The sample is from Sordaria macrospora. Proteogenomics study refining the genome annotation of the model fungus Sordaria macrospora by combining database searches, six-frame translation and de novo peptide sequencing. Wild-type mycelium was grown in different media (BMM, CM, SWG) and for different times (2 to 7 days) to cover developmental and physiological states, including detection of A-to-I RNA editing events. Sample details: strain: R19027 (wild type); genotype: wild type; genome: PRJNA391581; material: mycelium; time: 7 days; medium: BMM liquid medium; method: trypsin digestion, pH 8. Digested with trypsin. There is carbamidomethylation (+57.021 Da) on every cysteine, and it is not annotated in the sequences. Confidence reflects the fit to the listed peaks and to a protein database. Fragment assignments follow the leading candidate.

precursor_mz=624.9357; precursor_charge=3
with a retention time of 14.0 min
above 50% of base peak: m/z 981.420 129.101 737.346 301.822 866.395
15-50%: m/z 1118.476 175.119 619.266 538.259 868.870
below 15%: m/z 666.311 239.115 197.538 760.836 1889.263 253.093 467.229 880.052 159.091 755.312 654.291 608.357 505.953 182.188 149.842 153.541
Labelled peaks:
* 175.119 = y1
* 467.229 = y3
* 538.259 = y4
* 666.311 = y5
* 737.346 = y6
* 866.395 = y7
* 981.420 = y8
* 1118.476 = y9
* 239.115 = b2
* 755.312 = b6
* 619.266 = prec-NH3+++
* 253.093 = int(HD)
* 159.091 = Imm-W
Candidate sequences: {"HTDWSQHDEAQAYER": "99%"}
Molecular formula: C79H109N25O29; Calculated monoisotopic mass: 1871.7823 Da; Backbone bonds with an ion: 9 of 14; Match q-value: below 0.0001; From protein: Glycosyltransferase 2-like domain-containing protein (SMACR_09535, A0A8S8ZG65); Location: 462-476; Observed mass: 1871.785 Da; Order not shown by the fragments: H1-T2, D3-Q6, Y13-E14